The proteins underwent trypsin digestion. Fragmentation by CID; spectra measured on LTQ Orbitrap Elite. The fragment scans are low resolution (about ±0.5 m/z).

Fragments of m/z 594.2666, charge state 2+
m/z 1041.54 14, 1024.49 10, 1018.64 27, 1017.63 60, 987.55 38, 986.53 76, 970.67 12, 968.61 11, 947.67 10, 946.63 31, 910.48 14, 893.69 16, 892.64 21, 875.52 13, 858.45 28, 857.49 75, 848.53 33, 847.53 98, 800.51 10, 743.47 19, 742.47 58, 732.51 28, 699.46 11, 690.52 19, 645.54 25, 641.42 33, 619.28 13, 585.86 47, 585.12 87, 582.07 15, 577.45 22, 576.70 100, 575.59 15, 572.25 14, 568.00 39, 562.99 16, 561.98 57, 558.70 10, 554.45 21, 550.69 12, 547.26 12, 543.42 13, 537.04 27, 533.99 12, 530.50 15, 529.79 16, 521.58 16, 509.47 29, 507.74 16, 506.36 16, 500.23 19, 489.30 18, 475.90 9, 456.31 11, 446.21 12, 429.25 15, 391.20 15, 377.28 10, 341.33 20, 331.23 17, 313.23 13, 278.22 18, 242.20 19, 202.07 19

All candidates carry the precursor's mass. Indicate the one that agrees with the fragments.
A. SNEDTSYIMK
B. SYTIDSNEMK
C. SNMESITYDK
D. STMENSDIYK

The answer is A. b and y ion matches: 15 for A, 5 for B, 4 for C and 5 for D.

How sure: secure
Identified fragments:
m/z 202.07: b2
m/z 278.22: y2
m/z 313.23: b3-H2O
m/z 331.23: b3
m/z 391.20: y3
m/z 429.25: b4-NH3 or y7²⁺
m/z 446.21: b4
m/z 547.26: b5
m/z 554.45: y4
m/z 585.12: parent-H2O²⁺
m/z 641.42: y5
m/z 742.47: y6
m/z 743.47: y6 13C
m/z 857.49: y7
m/z 858.45: y7 13C
m/z 910.48: b8
m/z 986.53: y8
m/z 987.55: y8 13C
m/z 1024.49: b9-NH3
m/z 1041.54: b9